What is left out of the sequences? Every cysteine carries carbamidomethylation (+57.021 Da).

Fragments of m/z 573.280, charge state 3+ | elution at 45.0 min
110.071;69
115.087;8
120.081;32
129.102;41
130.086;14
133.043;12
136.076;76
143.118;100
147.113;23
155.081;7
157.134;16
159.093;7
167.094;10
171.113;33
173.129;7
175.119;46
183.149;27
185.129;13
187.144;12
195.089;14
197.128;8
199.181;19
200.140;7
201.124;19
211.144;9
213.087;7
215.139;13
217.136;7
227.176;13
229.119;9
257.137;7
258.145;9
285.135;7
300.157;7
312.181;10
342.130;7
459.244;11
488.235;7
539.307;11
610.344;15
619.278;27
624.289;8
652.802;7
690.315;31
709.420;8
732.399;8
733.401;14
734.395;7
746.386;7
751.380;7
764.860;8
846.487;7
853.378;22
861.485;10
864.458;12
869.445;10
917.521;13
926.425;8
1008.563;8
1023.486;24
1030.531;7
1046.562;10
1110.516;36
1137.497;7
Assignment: VETIGDAYCVAGGLHR (90%)
Molecular formula: C73H116N22O24S | Monoisotopic mass: 1716.8254 Da | Intensity explained: 27% | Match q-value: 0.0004 | Source protein: Guanylate cyclase soluble subunit alpha-1 (GUCY1A1, G1SLU7) | Protein positions: 267-282 | Organism: Oryctolagus cuniculus | Stretches of unproven order: V1-E2, T3-Y8, G12-L14
Assigned peaks:
- immonium H, 110.071
- immonium C(cam), 133.043
- immonium Y, 136.076
- y1, 175.119
- a2, 201.124
- b2, 229.119
- y2, 312.181
- y5, 539.307
- y6, 610.344
- y7, 709.420
- y8, 869.445
Another precursor seems to contribute: GLELGHSGLYACFHR, charge 3, m/z 572.95; its peaks: b2 171.113, b3 300.157, y4 619.278, y5 690.315, b8 751.380, y6 853.378, b9 864.458, y8 1023.486, y9 1110.516

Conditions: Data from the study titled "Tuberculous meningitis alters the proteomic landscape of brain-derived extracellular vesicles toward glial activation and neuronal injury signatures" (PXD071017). This one is from Oryctolagus cuniculus. Brain tissue EVs isolated by differential centrifugation and size exclusion chromatography; SDS solubilization, trypsin/LysC digestion, C18 desalting; nanoLC-MS/MS on Orbitrap Exploris 240, 110 min gradient, label-free. Protease: trypsin. Instrument = Orbitrap Exploris 240.